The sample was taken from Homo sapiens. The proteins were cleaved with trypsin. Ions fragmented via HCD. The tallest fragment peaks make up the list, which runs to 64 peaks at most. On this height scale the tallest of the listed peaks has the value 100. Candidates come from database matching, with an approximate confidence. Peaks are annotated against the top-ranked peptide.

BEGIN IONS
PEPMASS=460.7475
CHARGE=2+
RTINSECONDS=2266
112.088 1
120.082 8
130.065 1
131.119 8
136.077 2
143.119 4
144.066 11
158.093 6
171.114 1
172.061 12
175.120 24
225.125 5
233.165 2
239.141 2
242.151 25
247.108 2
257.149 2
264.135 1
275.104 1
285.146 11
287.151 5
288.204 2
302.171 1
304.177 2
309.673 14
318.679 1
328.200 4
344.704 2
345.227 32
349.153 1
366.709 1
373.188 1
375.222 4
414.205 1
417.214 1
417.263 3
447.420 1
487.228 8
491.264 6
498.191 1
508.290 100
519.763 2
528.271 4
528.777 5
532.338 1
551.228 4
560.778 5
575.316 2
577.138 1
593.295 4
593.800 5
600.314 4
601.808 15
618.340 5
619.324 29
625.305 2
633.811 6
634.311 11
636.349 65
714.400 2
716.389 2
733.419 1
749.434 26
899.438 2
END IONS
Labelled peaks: 175.12 is y1; 288.20 is y2; 345.23 is y3; 508.29 is y4; 636.35 is y5; 318.68 is y5++; 749.43 is y6; 375.22 is y6++; 172.06 is b1; 285.15 is b2; 158.09 is y1-NH3; 328.20 is y3-NH3; 491.26 is y4-NH3; 619.32 is y5-NH3; 366.71 is y6-NH3++; 144.07 is a1; 257.15 is a2; 143.12 is internal-GI-CO; 171.11 is internal-GI; 242.15 is internal-IQ; 349.15 is internal-QYG; 112.09 is immonium R-NH3; 136.08 is immonium Y
Possible peptides:
1. (+42.01)-EIQYGIR (0.99)
Modifications: acetylation on the N-terminus
Molecular formula: C41H65N11O13
Backbone bonds with an ion: 6 of 6
Protein: Branched-chain-amino-acid aminotransferase, mitochondrial (BCAT2, O15382)
Species: Homo sapiens
Neutral mass: 919.480 Da
Order not shown by the fragments: none